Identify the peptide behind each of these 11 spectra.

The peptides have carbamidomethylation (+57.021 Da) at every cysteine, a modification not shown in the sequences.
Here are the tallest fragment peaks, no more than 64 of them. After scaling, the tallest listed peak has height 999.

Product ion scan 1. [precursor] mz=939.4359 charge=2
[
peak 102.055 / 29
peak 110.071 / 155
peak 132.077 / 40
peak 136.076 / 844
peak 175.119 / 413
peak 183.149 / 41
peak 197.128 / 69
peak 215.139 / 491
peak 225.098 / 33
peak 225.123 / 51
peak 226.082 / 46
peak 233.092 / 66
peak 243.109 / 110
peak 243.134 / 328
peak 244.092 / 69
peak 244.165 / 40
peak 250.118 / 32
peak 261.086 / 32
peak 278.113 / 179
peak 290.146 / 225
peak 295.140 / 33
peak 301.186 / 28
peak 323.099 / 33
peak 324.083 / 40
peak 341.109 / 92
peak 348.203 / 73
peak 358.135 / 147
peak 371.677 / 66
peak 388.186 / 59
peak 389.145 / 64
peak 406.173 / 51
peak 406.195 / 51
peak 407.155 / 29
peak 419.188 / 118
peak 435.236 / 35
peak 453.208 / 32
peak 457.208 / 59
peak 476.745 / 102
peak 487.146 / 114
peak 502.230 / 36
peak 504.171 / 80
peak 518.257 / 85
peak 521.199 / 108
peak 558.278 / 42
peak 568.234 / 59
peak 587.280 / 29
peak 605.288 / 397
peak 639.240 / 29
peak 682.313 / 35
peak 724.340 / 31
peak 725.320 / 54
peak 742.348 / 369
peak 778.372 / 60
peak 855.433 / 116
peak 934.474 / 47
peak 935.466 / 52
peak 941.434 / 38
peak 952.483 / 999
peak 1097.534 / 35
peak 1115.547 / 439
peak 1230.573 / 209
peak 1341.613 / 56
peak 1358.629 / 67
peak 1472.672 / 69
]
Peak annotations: 175.119: y1, 290.146: y2, 419.188: y3, 518.257: y4, 605.288: y5, 742.348: y6, 855.433: y7, 952.483: y8, 476.745: y8(2+), 1115.547: y9, 558.278: y9(2+), 1230.573: y10, 1358.629: y11, 1472.672: y12, 243.134: b2, 406.195: b3, 587.280: y5-H2O, 724.340: y6-H2O, 725.320: y6-NH3, 934.474: y8-H2O, 1097.534: y9-H2O, 1341.613: y11-NH3, 225.123: b2-H2O, 388.186: b3-H2O, 502.230: b4-H2O, 102.055: a1, 215.139: a2, 225.098: internal-HS, 243.109: internal-NQ, 244.092: internal-QD, 250.118: internal-YN-CO, 278.113: internal-YN, 348.203: internal-PIH, 358.135: internal-NQD, 406.173: internal-YNQ, 407.155: internal-QDY, 435.236: internal-PIHS, 453.208: internal-HSVE, 521.199: internal-YNQD, 110.071: imm. H, 136.076: imm. Y
Proposed sequence: ELYNQDYPIHSVEDR
P(correct): 99%
Close rivals: nothing close
Modified residues: none
Chemical formula: C82H120N22O29
Share of listed intensity explained: 85%
Backbone bonds with an ion: 13 of 14
Protein match: Glycine amidinotransferase, mitochondrial (GATM, P50440)

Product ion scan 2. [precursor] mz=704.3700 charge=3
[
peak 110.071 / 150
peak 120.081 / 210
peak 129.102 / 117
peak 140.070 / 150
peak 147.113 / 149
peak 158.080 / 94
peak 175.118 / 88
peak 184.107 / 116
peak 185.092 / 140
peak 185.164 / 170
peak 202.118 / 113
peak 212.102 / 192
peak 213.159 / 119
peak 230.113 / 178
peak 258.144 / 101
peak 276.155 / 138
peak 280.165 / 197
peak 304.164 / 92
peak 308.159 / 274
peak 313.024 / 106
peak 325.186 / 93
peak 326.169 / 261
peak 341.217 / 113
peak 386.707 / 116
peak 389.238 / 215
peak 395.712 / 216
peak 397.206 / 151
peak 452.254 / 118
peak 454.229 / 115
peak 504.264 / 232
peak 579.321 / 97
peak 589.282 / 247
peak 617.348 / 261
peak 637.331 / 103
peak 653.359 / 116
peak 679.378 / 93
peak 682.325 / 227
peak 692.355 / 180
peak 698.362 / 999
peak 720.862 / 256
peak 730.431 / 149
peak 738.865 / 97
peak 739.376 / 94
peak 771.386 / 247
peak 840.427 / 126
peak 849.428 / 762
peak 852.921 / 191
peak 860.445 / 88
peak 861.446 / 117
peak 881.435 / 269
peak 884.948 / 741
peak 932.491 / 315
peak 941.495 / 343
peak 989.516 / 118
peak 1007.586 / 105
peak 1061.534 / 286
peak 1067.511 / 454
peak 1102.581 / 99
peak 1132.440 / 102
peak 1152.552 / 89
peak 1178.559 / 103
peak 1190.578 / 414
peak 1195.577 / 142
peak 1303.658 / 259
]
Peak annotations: 147.113: y1, 276.155: y2, 389.238: y3, 504.264: y4, 617.348: y5, 730.431: y6, 932.491: y8, 1061.534: y9, 1190.578: y10, 1303.658: y11, 720.862: y12(2+), 771.386: y13(2+), 849.428: y15(2+), 884.948: y16(2+), 941.495: y17(2+), 230.113: b2, 129.102: y1-H2O, 258.144: y2-H2O, 840.427: y15-H2O(2+), 212.102: b2-H2O, 325.186: b3-H2O, 326.169: b3-NH3, 397.206: b4-NH3, 454.229: b5-NH3, 653.359: b7-H2O, 395.712: b8-H2O(2+), 452.254: b9-H2O(2+), 682.325: b13-H2O(2+), 738.865: b14-H2O(2+), 852.921: b16-H2O(2+), 202.118: a2, 698.362: precursor-H2O(3+), 341.217: internal-LAGV, 110.071: imm. H
Proposed sequence: QTLAGVTHLEESDIIDLEK
P(correct): 90%
Close rivals: nothing close
Modified residues: none
Chemical formula: C91H151N23O34
Share of listed intensity explained: 66%
Backbone bonds with an ion: 15 of 18
Protein match: Ubiquitin carboxyl-terminal hydrolase 32 (USP32, Q8NFA0)

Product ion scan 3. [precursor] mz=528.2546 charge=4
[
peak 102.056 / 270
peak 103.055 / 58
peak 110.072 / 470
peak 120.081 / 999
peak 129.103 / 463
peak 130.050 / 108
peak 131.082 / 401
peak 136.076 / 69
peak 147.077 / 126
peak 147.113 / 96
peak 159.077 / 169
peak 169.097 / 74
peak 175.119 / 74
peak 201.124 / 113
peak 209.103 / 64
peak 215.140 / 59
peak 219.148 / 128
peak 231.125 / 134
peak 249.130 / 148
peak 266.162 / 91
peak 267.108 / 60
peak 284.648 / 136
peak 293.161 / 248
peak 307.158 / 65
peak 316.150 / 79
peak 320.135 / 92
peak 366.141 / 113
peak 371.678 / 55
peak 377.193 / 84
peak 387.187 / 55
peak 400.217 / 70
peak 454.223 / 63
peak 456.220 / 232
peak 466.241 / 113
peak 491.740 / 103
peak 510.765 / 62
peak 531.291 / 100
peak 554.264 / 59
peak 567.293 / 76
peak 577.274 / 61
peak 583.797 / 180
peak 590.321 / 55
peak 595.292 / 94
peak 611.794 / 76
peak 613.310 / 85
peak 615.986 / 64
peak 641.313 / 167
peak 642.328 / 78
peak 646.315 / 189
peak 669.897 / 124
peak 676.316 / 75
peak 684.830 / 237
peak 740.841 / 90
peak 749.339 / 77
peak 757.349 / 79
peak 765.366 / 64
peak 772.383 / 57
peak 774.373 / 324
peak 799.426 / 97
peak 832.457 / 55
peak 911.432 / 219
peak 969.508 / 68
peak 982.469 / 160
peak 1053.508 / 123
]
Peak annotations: 147.077: y1, 531.291: y4, 646.315: y5, 774.373: y6, 911.432: y7, 456.220: y7(2+), 982.469: y8, 491.740: y8(2+), 1053.508: y9, 583.797: y10(2+), 641.313: y11(2+), 684.830: y12(2+), 266.162: b2, 466.241: b4, 613.310: b5, 307.158: b5(2+), 371.678: b6(2+), 130.050: y1-NH3, 757.349: y6-NH3, 676.316: y12-NH3(2+), 740.841: y13-NH3(2+), 377.193: b3-H2O, 209.103: internal-AH, 267.108: internal-HE, 316.150: internal-SDL, 387.187: internal-SDLA, 102.056: imm. E, 110.072: imm. H, 120.081: imm. F
Proposed sequence: KHEAFESDLAAHQDRVEQ
P(correct): 99%
Close rivals: nothing close
Modified residues: none
Chemical formula: C89H136N28O32
Share of listed intensity explained: 56%
Backbone bonds with an ion: 13 of 17

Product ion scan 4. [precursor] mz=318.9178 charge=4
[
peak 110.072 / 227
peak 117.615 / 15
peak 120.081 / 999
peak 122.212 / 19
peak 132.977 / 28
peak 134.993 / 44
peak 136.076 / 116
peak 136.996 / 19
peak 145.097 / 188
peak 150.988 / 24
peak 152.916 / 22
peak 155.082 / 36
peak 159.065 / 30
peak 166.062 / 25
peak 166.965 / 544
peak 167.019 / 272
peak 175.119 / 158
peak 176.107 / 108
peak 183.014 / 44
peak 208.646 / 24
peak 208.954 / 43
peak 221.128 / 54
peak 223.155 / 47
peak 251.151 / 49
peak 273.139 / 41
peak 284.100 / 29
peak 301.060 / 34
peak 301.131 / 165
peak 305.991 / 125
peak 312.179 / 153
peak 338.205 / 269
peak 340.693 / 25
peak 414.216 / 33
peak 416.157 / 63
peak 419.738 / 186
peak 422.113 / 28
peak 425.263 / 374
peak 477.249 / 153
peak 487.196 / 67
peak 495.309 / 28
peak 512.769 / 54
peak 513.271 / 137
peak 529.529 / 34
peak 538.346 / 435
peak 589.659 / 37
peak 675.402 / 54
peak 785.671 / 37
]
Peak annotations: 175.119: y1, 312.179: y2, 425.263: y3, 538.346: y4, 675.402: y5, 338.205: y5(2+), 419.738: y6(2+), 477.249: y7(2+), 512.769: y8(2+), 221.128: a2, 223.155: internal-HL-CO, 251.151: internal-HL, 301.131: internal-YH, 414.216: internal-YHL, 416.157: internal-DYH, 487.196: internal-ADYH, 110.072: imm. H, 120.081: imm. F, 136.076: imm. Y
Proposed sequence: FTADYHLLHR
P(correct): 99%
Close rivals: nothing close
Modified residues: none
Chemical formula: C59H85N17O15
Share of listed intensity explained: 64%
Backbone bonds with an ion: 8 of 9
Protein match: Serine/threonine-protein kinase Nek10 (NEK10, Q6ZWH5)

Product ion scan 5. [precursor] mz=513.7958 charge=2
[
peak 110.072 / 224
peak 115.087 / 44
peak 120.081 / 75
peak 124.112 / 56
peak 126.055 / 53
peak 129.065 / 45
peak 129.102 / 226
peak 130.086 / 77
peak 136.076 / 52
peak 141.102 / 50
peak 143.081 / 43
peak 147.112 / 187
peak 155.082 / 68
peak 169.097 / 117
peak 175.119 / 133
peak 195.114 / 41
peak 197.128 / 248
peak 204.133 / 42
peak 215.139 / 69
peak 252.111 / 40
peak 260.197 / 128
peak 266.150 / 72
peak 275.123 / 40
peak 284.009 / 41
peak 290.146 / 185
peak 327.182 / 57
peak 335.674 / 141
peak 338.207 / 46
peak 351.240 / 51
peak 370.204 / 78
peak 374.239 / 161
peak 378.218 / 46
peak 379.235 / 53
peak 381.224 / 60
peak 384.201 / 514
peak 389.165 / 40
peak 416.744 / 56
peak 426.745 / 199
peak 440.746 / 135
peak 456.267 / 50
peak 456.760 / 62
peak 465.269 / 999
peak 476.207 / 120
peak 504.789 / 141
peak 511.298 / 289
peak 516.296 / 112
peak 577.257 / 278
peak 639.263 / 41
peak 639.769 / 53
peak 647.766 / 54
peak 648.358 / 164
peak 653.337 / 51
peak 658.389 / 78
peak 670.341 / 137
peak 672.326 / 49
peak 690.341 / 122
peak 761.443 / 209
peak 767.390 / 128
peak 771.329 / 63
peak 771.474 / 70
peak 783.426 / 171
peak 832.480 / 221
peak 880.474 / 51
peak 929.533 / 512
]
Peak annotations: 147.112: y1, 260.197: y2, 374.239: y3, 511.298: y4, 648.358: y5, 761.443: y6, 381.224: y6(2+), 832.480: y7, 416.744: y7(2+), 929.533: y8, 465.269: y8(2+), 195.114: b2, 266.150: b3, 379.235: b4, 516.296: b5, 327.182: b6(2+), 767.390: b7, 384.201: b7(2+), 880.474: b8, 440.746: b8(2+), 129.102: y1-H2O, 130.086: y1-NH3, 456.760: y8-NH3(2+), 351.240: a4, 504.789: precursor-H2O(2+), 141.102: internal-PA-CO, 169.097: internal-PA, 252.111: internal-HN, 275.123: internal-HH, 389.165: internal-HHN, 670.341: internal-PALHHN, 110.072: imm. H
Proposed sequence: PPALHHNLK
P(correct): 99%
Close rivals: nothing close
Modified residues: none
Chemical formula: C47H75N15O11
Share of listed intensity explained: 65%
Backbone bonds with an ion: 8 of 8
Protein match: Serine/threonine-protein kinase Nek10 (NEK10, Q6ZWH5)

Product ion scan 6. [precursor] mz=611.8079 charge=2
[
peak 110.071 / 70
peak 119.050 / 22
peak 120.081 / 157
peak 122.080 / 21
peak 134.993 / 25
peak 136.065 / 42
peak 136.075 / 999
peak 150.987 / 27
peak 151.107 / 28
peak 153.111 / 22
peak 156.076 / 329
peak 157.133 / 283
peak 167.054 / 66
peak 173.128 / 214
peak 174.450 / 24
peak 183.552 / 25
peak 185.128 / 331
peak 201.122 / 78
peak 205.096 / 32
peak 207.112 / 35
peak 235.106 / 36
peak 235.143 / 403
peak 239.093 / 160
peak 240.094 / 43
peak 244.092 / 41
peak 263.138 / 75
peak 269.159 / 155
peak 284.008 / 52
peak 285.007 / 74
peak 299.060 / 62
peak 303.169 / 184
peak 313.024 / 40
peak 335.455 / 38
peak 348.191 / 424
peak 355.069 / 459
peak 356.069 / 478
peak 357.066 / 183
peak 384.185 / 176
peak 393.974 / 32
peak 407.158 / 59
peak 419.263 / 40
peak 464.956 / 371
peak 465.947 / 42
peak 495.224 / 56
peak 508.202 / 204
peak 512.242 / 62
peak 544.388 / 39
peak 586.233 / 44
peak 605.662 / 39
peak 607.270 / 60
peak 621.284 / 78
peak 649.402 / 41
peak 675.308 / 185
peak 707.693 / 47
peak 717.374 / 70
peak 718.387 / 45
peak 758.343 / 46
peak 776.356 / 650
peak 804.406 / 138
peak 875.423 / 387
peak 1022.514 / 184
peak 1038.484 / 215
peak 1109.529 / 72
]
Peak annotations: 156.076: y1, 269.159: y2, 384.185: y3, 512.242: y4, 675.308: y5, 776.356: y6, 875.423: y7, 1038.484: y8, 1109.529: y9, 185.128: b2, 348.191: b3, 495.224: y4-NH3, 758.343: y6-H2O, 157.133: a2, 173.128: internal-VT-CO, 201.122: internal-VT, 207.112: internal-AY-CO, 235.106: internal-AY, 235.143: internal-YV-CO, 244.092: internal-QD, 263.138: internal-YV, 407.158: internal-YQD, 508.202: internal-TYQD, 110.071: imm. H, 136.075: imm. Y
Proposed sequence: LAYVTYQDIH
P(correct): 99%
Close rivals: nothing close
Modified residues: none
Chemical formula: C57H83N13O17
Share of listed intensity explained: 61%
Backbone bonds with an ion: 9 of 9
Protein match: Transcription factor E2F6 (E2F6, O75461)

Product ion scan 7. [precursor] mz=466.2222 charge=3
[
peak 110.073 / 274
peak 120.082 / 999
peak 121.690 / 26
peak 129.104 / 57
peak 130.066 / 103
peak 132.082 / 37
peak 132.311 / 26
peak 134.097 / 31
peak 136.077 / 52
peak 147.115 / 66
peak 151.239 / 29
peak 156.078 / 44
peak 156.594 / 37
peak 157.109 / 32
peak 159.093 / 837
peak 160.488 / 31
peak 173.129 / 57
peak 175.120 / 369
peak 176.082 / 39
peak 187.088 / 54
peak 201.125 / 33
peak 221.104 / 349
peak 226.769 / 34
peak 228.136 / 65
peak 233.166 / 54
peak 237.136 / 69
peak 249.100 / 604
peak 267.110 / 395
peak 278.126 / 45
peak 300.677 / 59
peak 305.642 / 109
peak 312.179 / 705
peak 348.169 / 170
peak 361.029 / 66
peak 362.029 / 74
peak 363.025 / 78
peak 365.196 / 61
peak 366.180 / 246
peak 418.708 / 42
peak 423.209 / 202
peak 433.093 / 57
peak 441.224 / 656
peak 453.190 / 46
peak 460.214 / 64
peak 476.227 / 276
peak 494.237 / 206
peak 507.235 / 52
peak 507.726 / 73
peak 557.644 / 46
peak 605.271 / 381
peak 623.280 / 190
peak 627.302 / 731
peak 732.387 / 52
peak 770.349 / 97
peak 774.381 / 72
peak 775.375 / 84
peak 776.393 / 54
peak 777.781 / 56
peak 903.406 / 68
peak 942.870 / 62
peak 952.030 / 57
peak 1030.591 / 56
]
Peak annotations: 175.120: y1, 312.179: y2, 156.594: y2(2+), 441.224: y3, 627.302: y4, 774.381: y5, 903.406: y6, 267.110: b2, 366.180: b3, 494.237: b4, 623.280: b5, 770.349: b6, 157.109: y1-H2O, 423.209: y3-H2O, 305.642: y4-NH3(2+), 507.235: y7-H2O(2+), 507.726: y7-NH3(2+), 249.100: b2-H2O, 348.169: b3-H2O, 476.227: b4-H2O, 605.271: b5-H2O, 460.214: precursor-H2O(3+), 228.136: internal-VQ, 237.136: internal-HV, 365.196: internal-HVQ, 453.190: internal-WEH, 110.073: imm. H, 120.082: imm. F, 159.093: imm. W
Proposed sequence: EHVQEFWEHR
P(correct): 99%
Close rivals: nothing close
Modified residues: none
Chemical formula: C63H85N19O18
Share of listed intensity explained: 80%
Backbone bonds with an ion: 8 of 9
Protein match: Sulfotransferase 4A1 (SULT4A1, Q9BR01)

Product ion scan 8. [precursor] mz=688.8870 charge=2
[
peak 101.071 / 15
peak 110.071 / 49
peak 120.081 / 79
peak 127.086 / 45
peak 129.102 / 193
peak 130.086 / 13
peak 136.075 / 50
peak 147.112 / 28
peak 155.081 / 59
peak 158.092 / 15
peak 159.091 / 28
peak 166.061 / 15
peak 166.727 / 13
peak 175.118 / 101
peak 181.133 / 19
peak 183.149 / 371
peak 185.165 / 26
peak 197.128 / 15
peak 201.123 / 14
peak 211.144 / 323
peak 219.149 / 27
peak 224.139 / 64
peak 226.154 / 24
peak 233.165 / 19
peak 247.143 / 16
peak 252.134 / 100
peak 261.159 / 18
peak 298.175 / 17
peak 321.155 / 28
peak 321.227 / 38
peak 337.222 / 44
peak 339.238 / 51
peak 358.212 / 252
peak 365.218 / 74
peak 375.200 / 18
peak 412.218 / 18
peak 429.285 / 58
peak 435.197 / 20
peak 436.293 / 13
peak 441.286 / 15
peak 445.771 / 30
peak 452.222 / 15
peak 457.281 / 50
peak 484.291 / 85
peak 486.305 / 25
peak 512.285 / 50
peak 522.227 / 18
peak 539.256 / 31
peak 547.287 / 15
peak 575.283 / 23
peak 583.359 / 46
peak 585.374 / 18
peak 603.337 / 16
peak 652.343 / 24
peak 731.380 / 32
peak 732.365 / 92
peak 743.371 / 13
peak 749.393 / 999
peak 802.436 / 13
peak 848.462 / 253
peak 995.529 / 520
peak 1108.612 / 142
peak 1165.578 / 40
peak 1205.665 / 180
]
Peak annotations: 175.118: y1, 452.222: y3, 539.256: y4, 652.343: y5, 749.393: y6, 375.200: y6(2+), 848.462: y7, 995.529: y8, 1108.612: y9, 1205.665: y10, 603.337: y10(2+), 158.092: y1-NH3, 321.155: y2-NH3, 435.197: y3-NH3, 522.227: y4-NH3, 731.380: y6-H2O, 732.365: y6-NH3, 252.134: b2-NH3, 365.218: b3-NH3, 512.285: b4-NH3, 183.149: internal-PI-CO, 197.128: internal-VP, 201.123: internal-LS, 211.144: internal-PI, 219.149: internal-FV-CO, 233.165: internal-IF-CO, 247.143: internal-FV, 261.159: internal-IF, 298.175: internal-PLS, 358.212: internal-PIF, 412.218: internal-PLSN, 457.281: internal-PIFV, 575.283: internal-PLSNY, 120.081: imm. F, 136.075: imm. Y
Proposed sequence: (+43.01)-KPIFVPLSNYR
P(correct): 99%
Close rivals: nothing close
Modified residues: carbamylation on the N-terminus
Chemical formula: C65H101N17O16
Share of listed intensity explained: 79%
Backbone bonds with an ion: 9 of 10
Protein match: Napsin-A (NAPSA, O96009)

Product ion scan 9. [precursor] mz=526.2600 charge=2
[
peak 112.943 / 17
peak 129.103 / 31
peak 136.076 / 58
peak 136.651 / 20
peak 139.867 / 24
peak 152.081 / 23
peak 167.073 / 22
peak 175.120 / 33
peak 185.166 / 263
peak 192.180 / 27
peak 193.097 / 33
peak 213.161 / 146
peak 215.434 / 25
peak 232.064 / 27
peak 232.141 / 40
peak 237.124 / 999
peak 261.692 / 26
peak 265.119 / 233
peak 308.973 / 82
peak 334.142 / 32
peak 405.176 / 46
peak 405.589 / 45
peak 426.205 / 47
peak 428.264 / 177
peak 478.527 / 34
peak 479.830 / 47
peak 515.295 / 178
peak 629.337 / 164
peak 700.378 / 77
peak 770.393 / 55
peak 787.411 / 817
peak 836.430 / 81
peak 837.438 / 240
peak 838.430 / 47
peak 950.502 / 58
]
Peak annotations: 175.120: y1, 232.141: y2, 428.264: y4, 515.295: y5, 629.337: y6, 700.378: y7, 787.411: y8, 265.119: b2, 770.393: y8-NH3, 334.142: b3-H2O, 405.176: b4-H2O, 237.124: a2, 136.076: imm. Y
Proposed sequence: TYSANSPVGR
P(correct): 90%
Close rivals: nothing close
Modified residues: none
Chemical formula: C44H70N14O16
Share of listed intensity explained: 68%
Backbone bonds with an ion: 7 of 9
Protein match: Pancreatic adenocarcinoma up-regulated factor (ZG16B, Q96DA0)

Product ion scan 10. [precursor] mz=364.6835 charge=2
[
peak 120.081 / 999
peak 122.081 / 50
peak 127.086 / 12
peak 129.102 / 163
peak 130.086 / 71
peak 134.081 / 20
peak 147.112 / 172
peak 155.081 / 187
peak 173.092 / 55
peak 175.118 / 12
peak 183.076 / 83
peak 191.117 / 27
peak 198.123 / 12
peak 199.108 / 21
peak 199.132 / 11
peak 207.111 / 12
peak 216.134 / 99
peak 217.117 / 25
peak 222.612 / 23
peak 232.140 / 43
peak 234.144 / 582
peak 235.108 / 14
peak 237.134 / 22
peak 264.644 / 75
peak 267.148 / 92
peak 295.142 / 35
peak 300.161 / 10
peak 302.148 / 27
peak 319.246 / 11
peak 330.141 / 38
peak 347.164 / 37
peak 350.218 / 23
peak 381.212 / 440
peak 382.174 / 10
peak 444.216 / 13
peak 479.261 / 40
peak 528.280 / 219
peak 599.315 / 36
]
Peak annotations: 147.112: y1, 234.144: y2, 381.212: y3, 528.280: y4, 264.644: y4(2+), 599.315: y5, 300.161: y5(2+), 129.102: y1-H2O, 130.086: y1-NH3, 216.134: y2-H2O, 217.117: y2-NH3, 183.076: b2-H2O, 330.141: b3-H2O, 173.092: a2, 207.111: internal-FS-CO, 235.108: internal-FS, 267.148: internal-FF-CO, 295.142: internal-FF, 382.174: internal-FFS, 120.081: imm. F
Proposed sequence: EAFFSK
P(correct): 99%
Close rivals: nothing close
Modified residues: none
Chemical formula: C35H49N7O10
Share of listed intensity explained: 85%
Backbone bonds with an ion: 5 of 5

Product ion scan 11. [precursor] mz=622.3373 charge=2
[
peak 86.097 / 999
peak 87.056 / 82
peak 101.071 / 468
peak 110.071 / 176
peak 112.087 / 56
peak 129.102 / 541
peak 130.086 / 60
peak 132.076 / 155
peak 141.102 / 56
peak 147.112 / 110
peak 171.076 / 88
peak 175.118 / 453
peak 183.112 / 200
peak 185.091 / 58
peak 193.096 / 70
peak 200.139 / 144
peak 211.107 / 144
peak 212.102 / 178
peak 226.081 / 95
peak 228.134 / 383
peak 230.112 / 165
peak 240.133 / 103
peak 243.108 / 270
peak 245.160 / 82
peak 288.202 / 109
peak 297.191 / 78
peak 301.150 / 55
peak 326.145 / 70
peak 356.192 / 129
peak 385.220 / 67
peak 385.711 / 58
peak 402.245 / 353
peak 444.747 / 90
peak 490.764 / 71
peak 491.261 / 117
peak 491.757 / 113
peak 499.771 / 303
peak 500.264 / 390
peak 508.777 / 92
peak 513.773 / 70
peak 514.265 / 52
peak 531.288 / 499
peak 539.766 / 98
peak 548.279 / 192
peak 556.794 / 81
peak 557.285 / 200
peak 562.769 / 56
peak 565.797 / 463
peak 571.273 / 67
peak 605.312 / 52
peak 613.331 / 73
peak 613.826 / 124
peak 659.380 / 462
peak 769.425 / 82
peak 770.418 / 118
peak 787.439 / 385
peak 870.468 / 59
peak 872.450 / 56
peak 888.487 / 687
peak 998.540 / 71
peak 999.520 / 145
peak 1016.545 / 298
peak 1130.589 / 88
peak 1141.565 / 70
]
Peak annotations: 175.118: y1, 288.202: y2, 402.245: y3, 531.288: y4, 659.380: y5, 787.439: y6, 888.487: y7, 444.747: y7(2+), 1016.545: y8, 508.777: y8(2+), 1130.589: y9, 565.797: y9(2+), 228.134: b2, 356.192: b3, 385.220: y3-NH3, 514.265: y4-NH3, 769.425: y6-H2O, 770.418: y6-NH3, 385.711: y6-NH3(2+), 998.540: y8-H2O, 999.520: y8-NH3, 499.771: y8-H2O(2+), 500.264: y8-NH3(2+), 556.794: y9-H2O(2+), 557.285: y9-NH3(2+), 211.107: b2-NH3, 200.139: a2, 613.331: precursor-H2O(2+), 613.826: precursor-NH3(2+), 212.102: internal-QT-H2O, 230.112: internal-QT, 243.108: internal-NQ, 86.097: imm. L/I, 87.056: imm. N, 101.071: imm. Q, 112.087: imm. R-NH3
Proposed sequence: INQTQKENLR
P(correct): 90%
Close rivals: nothing close
Modified residues: none
Chemical formula: C51H90N18O18
Share of listed intensity explained: 74%
Backbone bonds with an ion: 9 of 9
Protein match: Large ribosomal subunit protein uL29 (RPL35, P42766)

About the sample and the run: The biological source of the sample is Homo sapiens. Note that fragmentation was by HCD.